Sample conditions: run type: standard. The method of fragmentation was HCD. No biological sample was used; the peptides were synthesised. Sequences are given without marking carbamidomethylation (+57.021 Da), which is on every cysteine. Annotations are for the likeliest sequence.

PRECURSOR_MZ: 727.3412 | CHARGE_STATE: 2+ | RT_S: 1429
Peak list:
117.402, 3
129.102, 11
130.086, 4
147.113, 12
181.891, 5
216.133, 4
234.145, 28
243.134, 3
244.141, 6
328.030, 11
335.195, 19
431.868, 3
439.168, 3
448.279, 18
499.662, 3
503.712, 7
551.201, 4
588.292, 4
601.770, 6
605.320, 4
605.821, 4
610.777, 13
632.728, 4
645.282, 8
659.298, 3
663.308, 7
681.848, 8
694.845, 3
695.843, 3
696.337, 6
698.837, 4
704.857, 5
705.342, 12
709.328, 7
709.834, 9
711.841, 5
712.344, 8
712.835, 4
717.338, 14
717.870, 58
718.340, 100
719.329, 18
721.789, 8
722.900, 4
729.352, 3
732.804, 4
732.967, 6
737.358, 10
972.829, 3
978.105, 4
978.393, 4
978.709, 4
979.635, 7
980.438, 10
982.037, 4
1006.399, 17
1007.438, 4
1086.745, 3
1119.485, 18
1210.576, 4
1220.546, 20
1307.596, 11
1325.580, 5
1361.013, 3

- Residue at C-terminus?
  Lysine, K.

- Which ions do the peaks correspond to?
  147.113: y_1 | 234.145: y_2 | 335.195: y_3 | 448.279: y_4 | 737.358: y_6 | 244.141: b_2 | 588.292: b_5 | 717.338: b_6 | 1006.399: b_8 | 503.712: b_8^2 | 1119.485: b_9 | 1220.546: b_10 | 610.777: b_10^2 | 1307.596: b_11 | 129.102: y_1-H2O | 130.086: y_1-NH3 | 216.133: y_2-H2O | 719.329: y_6-H2O | 601.770: b_10-H2O^2 | 645.282: b_11-H2O^2 | 718.340: parent-H2O^2 | 243.134: int LE

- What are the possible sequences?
  SRACLECELTSK, near certain, 99%